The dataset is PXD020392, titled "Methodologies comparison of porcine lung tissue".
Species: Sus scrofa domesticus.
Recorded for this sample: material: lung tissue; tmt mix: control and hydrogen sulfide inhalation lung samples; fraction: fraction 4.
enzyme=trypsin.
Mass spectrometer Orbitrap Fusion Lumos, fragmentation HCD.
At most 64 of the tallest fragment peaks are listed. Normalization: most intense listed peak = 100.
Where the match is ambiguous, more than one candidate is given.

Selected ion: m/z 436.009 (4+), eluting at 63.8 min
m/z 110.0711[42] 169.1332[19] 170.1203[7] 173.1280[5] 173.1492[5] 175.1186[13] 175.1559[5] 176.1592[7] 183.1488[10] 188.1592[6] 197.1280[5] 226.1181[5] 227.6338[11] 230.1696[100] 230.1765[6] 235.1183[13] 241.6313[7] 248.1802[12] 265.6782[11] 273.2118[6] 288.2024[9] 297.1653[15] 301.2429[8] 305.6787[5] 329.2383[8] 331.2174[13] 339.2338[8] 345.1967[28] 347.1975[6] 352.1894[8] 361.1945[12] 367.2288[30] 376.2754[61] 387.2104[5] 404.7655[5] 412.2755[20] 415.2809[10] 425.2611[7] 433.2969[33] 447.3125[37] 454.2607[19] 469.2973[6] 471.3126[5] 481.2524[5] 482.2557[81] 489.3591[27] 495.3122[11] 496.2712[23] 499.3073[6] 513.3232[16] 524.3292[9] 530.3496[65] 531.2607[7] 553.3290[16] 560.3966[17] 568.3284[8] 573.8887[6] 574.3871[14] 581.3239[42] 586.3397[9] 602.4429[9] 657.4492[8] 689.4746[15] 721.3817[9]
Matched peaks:
  110.0711 imm(H)
  230.1696 tag ion
  297.1653 b3^2
  339.2338 a1
  352.1894 b4-H2O^2
  361.1945 b4^2
  367.2288 b1
  376.2754 y1
  404.7655 y5-H2O^2
  489.3591 y2
  496.2712 b2
  602.4429 y3
  689.4746 y4
  721.3817 b4
Proposed sequence: [TMT6plex]-HEPQPPHSILK[TMT6plex]
Confidence in the match: 99%
Intensity explained: 35%
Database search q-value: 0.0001
Order taken from the database: P5-H7